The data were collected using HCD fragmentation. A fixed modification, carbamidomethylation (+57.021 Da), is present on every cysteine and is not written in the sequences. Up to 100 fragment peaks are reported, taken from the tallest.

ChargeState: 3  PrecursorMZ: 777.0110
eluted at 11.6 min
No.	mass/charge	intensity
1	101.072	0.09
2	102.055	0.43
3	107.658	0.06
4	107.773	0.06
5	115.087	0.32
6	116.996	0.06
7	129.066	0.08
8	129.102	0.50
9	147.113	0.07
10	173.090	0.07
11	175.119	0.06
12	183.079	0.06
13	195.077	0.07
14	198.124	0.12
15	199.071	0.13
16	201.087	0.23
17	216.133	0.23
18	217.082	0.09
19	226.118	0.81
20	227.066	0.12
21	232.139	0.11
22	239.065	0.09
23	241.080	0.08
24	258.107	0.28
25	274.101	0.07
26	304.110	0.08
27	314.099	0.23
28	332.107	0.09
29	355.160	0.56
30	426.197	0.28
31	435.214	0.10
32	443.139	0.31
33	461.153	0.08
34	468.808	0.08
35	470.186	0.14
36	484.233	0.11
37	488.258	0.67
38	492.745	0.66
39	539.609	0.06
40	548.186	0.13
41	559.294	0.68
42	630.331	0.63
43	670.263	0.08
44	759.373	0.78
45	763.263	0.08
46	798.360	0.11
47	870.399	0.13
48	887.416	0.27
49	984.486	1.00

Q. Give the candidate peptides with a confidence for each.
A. [Acetyl]-SDSESKPDQEAEPQEAAGAQGR, probability 0.99

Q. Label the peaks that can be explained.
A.
* 175.12 = y(1)
* 232.14 = y(2)
* 488.26 = y(5)
* 559.29 = y(6)
* 630.33 = y(7)
* 759.37 = y(8)
* 984.49 = y(10)
* 492.75 = y(10)^2
* 332.11 = b(3)
* 461.15 = b(4)
* 548.19 = b(5)
* 870.40 = y(9)-NH3
* 435.21 = y(9)-H2O^2
* 484.23 = y(10)-NH3^2
* 227.07 = b(2)-H2O
* 314.10 = b(3)-H2O
* 443.14 = b(4)-H2O
* 102.06 = a(1)
* 217.08 = a(2)
* 304.11 = a(3)
* 129.07 = internal AG
* 173.09 = internal EA-CO
* 198.12 = internal PQ-CO
* 201.09 = internal EA
* 216.13 = internal SK
* 226.12 = internal PQ
* 258.11 = internal QE
* 355.16 = internal EPQ
* 426.20 = internal AEPQ
* 470.19 = internal PDQE
* 670.26 = internal PDQEAE
* 101.07 = imm. Q

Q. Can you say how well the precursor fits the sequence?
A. Taking 777.0107 as the calculated m/z, the error equals +0.4 ppm.

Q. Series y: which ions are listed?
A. y1, y2, y5, y6, y7, y8 and y10.